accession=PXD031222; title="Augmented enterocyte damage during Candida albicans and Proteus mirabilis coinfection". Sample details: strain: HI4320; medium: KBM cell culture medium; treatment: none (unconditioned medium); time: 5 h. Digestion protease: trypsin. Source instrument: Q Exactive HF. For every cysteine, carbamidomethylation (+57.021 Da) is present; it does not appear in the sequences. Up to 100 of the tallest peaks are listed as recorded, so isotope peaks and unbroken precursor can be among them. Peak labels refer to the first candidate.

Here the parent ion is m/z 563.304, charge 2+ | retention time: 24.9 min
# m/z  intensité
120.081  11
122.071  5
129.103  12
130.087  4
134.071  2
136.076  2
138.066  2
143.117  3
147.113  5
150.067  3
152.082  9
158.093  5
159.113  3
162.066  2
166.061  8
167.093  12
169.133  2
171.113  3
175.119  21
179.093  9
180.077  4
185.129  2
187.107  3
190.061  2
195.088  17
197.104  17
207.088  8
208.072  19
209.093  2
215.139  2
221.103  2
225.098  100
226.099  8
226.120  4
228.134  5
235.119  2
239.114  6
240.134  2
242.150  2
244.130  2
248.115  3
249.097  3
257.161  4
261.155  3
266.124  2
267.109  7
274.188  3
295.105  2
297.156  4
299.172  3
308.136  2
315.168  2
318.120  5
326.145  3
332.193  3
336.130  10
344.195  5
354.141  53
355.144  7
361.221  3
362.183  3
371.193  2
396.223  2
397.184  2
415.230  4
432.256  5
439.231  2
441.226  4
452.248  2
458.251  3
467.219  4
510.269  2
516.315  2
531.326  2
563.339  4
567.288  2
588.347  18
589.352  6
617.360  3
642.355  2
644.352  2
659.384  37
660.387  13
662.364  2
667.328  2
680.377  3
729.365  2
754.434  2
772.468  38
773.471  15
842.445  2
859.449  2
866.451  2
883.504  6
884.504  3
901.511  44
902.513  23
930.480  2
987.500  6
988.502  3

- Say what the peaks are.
  y1 +R = 175.119; y2 +V = 274.188; y3 +S = 361.221; y4 +A = 432.256; y5 +V = 531.326; y6 +G = 588.347; y7 +A = 659.384; y8 +I = 772.468; y9 +E = 901.511; b2 +SH = 225.098; b3 +E = 354.141; y1-NH3 = 158.093; y2-NH3 = 257.161; y3-NH3 = 344.195; y4-NH3 = 415.230; y7-NH3 = 642.355; y9-H2O = 883.504; b2-H2O = 207.088; b3-H2O = 336.130; a2 = 197.104; a3 = 326.145; internal-SV-CO = 159.113; internal-IA = 185.129; internal-SV = 187.107; internal-AGV = 228.134; internal-HE-CO = 239.114; internal-IAG = 242.150; internal-HE-H2O = 249.097; internal-HE = 267.109; internal-AGVA = 299.172; internal-GVAS = 315.168; internal-EIAG = 371.193; b3 isotope = 355.144; y6 isotope = 589.352; y7 isotope = 660.387; y8 isotope = 773.471; y9-H2O isotope = 884.504; y9 isotope = 902.513

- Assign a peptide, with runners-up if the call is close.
  SHEIAGVASVR (99%)
Likely co-fragmented peptide: LGISHTAIANK, charge 2, m/z 562.82; its peaks: y1 = 147.113; b2 = 171.113; y2 = 261.155; y3 = 332.193; y5 = 516.315; y6 = 617.360; b7 = 680.377